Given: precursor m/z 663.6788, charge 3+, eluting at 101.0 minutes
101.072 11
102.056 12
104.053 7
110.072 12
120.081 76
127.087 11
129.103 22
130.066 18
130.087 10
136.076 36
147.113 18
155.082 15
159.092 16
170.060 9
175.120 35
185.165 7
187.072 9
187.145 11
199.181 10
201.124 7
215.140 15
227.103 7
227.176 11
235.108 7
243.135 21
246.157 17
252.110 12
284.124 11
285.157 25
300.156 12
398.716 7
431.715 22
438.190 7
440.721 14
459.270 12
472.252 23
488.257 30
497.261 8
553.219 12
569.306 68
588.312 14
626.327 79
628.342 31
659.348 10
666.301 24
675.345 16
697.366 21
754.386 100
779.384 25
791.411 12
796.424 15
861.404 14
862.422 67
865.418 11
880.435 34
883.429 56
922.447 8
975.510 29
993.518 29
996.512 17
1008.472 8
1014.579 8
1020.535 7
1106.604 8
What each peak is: 102.056 (imm. E) | 110.072 (imm. H) | 127.087 (internal GP-CO) | 155.082 (internal GP) | 159.092 (imm. W) | 175.120 (y1) | 187.072 (internal EG) | 187.145 (internal LT-CO) | 199.181 (internal LL-CO) | 215.140 (internal LT) | 227.103 (internal PE) | 227.176 (internal LL) | 243.135 (internal LE) | 246.157 (y2) | 252.110 (b2) | 285.157 (y5^2) | 300.156 (internal LEG) | 431.715 (b7-H2O^2) | 438.190 (b3) | 440.721 (b7^2) | 472.252 (y4) | 488.257 (b8-H2O^2) | 497.261 (b8^2) | 553.219 (b4) | 569.306 (y5) | 626.327 (y6) | 666.301 (b5) | 697.366 (y7) | 754.386 (y8) | 779.384 (b6) | 862.422 (b7-H2O) | 865.418 (y9-H2O) | 880.435 (b7) | 883.429 (y9) | 975.510 (b8-H2O) | 993.518 (b8) | 996.512 (y10) | 1106.604 (b9)
Likeliest peptide: NHWDLLTLLEGAGPPEAR
Probability: 0.99
Theoretical neutral mass: 1988.0116 Da
Error: +1.5 ppm
Bond coverage: 15 of 17
Source protein: Neurogenic locus notch homolog protein 4 (NOTCH4, Q99466)
Precursor neutral mass: 1988.015 Da

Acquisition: The biological source of the sample is Homo sapiens. Sample details: material: kidney tissue; method: LC-MS/MS, Q Exactive HF. Cleaved with trypsin. Fragmentation was carried out by HCD.